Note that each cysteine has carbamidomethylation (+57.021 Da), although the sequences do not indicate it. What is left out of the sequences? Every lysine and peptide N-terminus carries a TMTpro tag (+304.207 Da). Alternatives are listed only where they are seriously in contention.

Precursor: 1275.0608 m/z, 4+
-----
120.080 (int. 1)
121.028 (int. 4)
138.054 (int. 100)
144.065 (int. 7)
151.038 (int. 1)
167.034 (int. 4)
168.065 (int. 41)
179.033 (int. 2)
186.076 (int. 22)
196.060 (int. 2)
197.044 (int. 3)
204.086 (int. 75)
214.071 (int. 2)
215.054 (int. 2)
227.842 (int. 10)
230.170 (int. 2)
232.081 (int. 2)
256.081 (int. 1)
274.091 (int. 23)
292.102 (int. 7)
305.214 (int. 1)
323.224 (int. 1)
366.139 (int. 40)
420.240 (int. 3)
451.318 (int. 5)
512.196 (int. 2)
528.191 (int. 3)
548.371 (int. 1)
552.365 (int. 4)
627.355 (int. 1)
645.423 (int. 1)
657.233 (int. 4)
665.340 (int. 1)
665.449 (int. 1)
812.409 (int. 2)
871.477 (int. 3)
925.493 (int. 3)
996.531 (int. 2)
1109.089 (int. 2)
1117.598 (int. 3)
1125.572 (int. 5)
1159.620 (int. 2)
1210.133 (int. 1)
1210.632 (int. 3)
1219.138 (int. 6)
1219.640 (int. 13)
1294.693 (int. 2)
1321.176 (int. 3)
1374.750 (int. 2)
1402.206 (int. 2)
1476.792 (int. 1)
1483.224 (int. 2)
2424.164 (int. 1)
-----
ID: unassigned
Neutral mass: 5096.214 Da

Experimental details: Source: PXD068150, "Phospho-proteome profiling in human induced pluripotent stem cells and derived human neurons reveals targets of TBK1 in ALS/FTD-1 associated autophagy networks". Sample organism: Homo sapiens. Experimental condition: method: TMTpro 18-plex, Orbitrap HCD MS2. The protein sample was treated with trypsin for digestion. The technique used to fragment the peptides was HCD.